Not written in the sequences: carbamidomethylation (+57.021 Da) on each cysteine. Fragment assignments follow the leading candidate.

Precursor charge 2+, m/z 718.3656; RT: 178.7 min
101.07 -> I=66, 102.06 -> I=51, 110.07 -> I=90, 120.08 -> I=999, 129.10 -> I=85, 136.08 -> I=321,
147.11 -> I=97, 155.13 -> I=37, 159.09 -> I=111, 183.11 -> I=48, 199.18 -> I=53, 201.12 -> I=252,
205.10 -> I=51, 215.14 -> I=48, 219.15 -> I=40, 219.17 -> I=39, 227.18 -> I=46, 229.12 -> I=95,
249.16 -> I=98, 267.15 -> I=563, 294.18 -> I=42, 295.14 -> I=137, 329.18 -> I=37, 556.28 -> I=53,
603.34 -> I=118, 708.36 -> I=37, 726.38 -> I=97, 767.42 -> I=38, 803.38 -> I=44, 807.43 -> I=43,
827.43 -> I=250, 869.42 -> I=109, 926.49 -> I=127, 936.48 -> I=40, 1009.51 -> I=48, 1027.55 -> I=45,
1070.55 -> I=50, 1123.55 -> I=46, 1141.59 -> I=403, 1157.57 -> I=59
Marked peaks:
ion	m/z
imm F	120.08
y1-H2O	129.10
y1	147.11
internal TV-H2O	183.11
internal TV	201.12
internal FG	205.10
internal LD	229.12
a2	267.15
y2	294.18
b2	295.14
y4	556.28
y6-H2O	708.36
y6	726.38
y7	827.43
y8	926.49
y9	1027.55
y11	1141.59
Likeliest peptide: FFGGTVTGLDFFK
Confidence in the match: 99%
Close rivals: -
Theoretical neutral mass: 1434.7184 Da; Precursor mass error: -1.2 ppm; Matched intensity: 67%; Species: Homo sapiens; Residues the ladder does not order: G8-L9, D10-F11

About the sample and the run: The sample under study is from Homo sapiens. Conditions of this sample: material: FFPE prostate tissue; extract: whole cell protein extract; method: super-SILAC spike-in, SAX fractionation, Q Exactive. The protein sample was treated with trypsin for digestion. Fragmentation was done with HCD.